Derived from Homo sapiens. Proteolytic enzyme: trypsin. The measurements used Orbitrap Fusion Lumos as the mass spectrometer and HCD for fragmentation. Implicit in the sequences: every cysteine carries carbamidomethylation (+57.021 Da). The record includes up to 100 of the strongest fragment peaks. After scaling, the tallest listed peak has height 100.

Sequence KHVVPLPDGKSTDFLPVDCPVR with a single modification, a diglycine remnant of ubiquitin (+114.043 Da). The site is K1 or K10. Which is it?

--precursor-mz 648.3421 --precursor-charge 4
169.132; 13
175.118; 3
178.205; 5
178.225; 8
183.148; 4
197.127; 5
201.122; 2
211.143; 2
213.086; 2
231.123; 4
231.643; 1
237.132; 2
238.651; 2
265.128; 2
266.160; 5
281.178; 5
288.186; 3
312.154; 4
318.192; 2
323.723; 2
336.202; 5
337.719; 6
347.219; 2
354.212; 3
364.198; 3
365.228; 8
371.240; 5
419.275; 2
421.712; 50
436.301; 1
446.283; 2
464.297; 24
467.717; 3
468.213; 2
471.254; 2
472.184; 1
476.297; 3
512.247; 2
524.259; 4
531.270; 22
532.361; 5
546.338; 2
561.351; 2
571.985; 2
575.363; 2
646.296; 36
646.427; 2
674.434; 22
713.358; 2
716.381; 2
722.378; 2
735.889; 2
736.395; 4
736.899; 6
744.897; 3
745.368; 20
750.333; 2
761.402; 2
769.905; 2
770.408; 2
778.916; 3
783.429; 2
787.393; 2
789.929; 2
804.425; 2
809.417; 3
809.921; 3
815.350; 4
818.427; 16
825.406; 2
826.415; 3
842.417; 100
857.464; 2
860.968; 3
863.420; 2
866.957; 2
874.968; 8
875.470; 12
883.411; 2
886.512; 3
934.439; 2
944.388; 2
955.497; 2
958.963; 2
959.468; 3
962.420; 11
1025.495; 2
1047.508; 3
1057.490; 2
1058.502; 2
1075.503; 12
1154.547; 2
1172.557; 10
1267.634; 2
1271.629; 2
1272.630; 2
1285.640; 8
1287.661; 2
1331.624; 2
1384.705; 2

Take b3 at 365.228, b4 at 464.297 and b6 at 674.434: this evidence fits K10 and not K1. Site = K10; peptide = KHVVPLPDGK[GG]STDFLPVDCPVR.

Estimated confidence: 0.99
Explained peaks: 169.132 -> internal-VP-CO, 175.118 -> y1, 183.148 -> internal-PL-CO, 197.127 -> internal-VP, 211.143 -> internal-PL, 213.086 -> internal-PD, 237.132 -> internal-HV, 266.160 -> b2, 281.178 -> b5++, 312.154 -> internal-PVD, 336.202 -> internal-HVV, 337.719 -> b6++, 347.219 -> b3-H2O, 354.212 -> y3-NH3, 365.228 -> b3, 371.240 -> y3, 421.712 -> y7++, 436.301 -> a4, 446.283 -> b4-H2O, 464.297 -> b4, 472.184 -> internal-PVDC, 512.247 -> internal-PDGK[GG], 531.270 -> y4, 561.351 -> b5, 646.296 -> y5, 674.434 -> b6, 722.378 -> internal-PLPDGK[GG], 735.889 -> b13-H2O++, 744.897 -> b13++, 745.368 -> y6, 809.417 -> b14-H2O++, 809.921 -> b14-NH3++, 818.427 -> b14++, 842.417 -> y7, 874.968 -> b15++, 875.470 -> b15++ iso1, 886.512 -> b8, 955.497 -> y8, 958.963 -> y16++, 959.468 -> y16++ iso1